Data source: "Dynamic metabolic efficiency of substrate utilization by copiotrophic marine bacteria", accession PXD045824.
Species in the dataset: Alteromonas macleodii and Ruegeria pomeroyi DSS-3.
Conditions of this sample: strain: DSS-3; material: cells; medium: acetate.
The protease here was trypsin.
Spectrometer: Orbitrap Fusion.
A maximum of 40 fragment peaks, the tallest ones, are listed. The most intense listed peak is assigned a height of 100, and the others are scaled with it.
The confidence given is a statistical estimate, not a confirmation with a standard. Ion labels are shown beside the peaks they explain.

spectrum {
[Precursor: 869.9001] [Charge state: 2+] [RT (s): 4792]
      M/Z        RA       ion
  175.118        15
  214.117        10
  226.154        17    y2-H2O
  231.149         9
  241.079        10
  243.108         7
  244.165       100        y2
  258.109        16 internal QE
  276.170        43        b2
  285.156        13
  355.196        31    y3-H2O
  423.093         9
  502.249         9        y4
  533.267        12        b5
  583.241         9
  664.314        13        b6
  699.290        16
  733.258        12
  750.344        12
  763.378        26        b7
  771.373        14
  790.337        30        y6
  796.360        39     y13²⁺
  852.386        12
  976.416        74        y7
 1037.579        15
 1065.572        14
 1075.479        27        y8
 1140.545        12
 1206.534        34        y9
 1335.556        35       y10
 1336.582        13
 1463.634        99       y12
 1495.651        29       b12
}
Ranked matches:
1. FKGAEMVWC(+57.02)QEEPK (prob. 99%)
Mods: carbamidomethylation on C9
Chemical formula: C77H115N19O23S2
Share of listed intensity explained: 76%
Bonds covered: 9 of 13
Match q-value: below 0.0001
Observed mass: 1737.786 Da
Residues the ladder does not order: G3-A4, C9-Q10, P13-K14